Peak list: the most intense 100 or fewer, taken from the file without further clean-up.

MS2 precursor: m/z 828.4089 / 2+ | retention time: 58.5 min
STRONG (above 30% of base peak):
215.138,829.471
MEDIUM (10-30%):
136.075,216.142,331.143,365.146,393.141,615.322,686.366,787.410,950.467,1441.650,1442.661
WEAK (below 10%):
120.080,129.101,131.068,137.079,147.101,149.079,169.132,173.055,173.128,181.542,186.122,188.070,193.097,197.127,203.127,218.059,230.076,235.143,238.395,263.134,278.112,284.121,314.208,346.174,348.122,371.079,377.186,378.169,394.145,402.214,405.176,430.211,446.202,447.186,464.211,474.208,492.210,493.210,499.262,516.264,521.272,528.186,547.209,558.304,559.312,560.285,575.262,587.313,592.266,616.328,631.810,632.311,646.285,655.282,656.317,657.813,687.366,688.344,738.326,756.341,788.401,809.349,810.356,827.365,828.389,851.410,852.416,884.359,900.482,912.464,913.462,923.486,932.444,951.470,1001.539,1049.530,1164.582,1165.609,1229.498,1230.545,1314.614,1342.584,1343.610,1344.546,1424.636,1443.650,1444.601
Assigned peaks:
mz,ion
215.138,y2 +PV
314.208,y3 +V
900.482,y9
1001.539,y10 +T
1164.582,y11 +Y
173.055,b2 +DG
230.076,b3 +G
393.141,b4 +Y
492.210,b5 +V
655.282,b6 +Y
884.359,b9 +TAG
1229.498,b12 +KC(cam)G
1342.584,b13 +L
1441.650,b14 +V
197.127,y2-H2O
474.208,b5-H2O
809.349,b8-H2O
1424.636,b14-NH3
365.146,a4
464.211,a5
1314.614,a13
186.122,int(GK)
218.059,int(C(cam)G)
278.112,int(GGY)
331.143,int(C(cam)GL)
430.211,int(C(cam)GLV)
136.075,imm. Y
137.079,imm. Y iso1
216.142,y2 iso1
394.145,b4 iso1
493.210,b5 iso1
810.356,b8-H2O iso1
1442.661,b14 iso1
Shortlist:
  DGGYVYTAGKC(cam)GLVPV, 99%
PTMs: carbamidomethylation on C11
Molecular formula: C74H114N18O23S
Precursor error: +0.5 ppm
Protein: Lactotransferrin (LTF, P02788)
Protein positions: 414-429

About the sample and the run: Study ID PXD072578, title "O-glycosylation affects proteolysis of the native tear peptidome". The sample originates from Homo sapiens. No digest: the peptides were measured without adding a protease. Spectra from Orbitrap Eclipse, fragmentation method HCD.